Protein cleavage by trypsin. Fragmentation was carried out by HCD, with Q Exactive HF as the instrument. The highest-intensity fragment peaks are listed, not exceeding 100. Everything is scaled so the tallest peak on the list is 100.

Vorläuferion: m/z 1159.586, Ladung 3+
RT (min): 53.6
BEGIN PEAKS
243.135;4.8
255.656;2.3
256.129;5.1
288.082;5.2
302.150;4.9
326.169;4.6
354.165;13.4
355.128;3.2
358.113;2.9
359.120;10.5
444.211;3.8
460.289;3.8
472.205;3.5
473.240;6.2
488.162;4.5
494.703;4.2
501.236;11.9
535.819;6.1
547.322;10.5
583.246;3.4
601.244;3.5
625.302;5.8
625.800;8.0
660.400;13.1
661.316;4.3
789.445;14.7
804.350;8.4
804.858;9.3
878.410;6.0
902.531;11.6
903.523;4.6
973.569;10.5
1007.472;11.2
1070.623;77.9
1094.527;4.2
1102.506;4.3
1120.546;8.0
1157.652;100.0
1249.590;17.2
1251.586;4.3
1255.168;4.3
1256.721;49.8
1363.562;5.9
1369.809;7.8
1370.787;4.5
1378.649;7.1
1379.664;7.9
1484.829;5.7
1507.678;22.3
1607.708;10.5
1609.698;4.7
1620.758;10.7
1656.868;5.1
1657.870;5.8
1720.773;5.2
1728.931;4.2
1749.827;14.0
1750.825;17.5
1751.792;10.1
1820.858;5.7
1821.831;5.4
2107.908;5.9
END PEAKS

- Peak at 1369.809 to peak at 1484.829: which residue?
  Delta = 115.020; match: aspartate (D) (residue mass 115.027).

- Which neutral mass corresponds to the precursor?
  3475.736 Da, obtained as 3 × (m/z − 1.00728).

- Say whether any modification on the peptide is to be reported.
  Yes, record cyclisation to pyroglutamate on the N-terminus.

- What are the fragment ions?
  y4 = 460.289, y5 = 547.322, y6 = 660.400, y7 = 789.445, y8 = 902.531, y9 = 973.569, y10 = 1070.623, y10²⁺ = 535.819, y11 = 1157.652, y12 = 1256.721, y13 = 1369.809, y14 = 1484.829, y16 = 1656.868, b3 = 354.165, b4 = 501.236, b13 = 1378.649, b14 = 1507.678, b15 = 1620.758, b16 = 1749.827, b17 = 1820.858, b20 = 2107.908, b21-NH3²⁺ = 1102.506, a3 = 326.169, a4 = 473.240, internal EL = 243.135, internal SPA = 256.129, internal GDD = 288.082, internal PFG = 302.150, internal AGDD = 359.120, b13+i = 1379.664, y16+i = 1657.870, b16+i = 1750.825

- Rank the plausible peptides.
  [-17.0265]-QELFPFGPGHGDLELEAGDDLVSPALELSTALR [99%]

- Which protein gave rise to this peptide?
  Nidogen-1 (NID1, F1RGY5), residues 32 to 64 (shared; other genes: 29).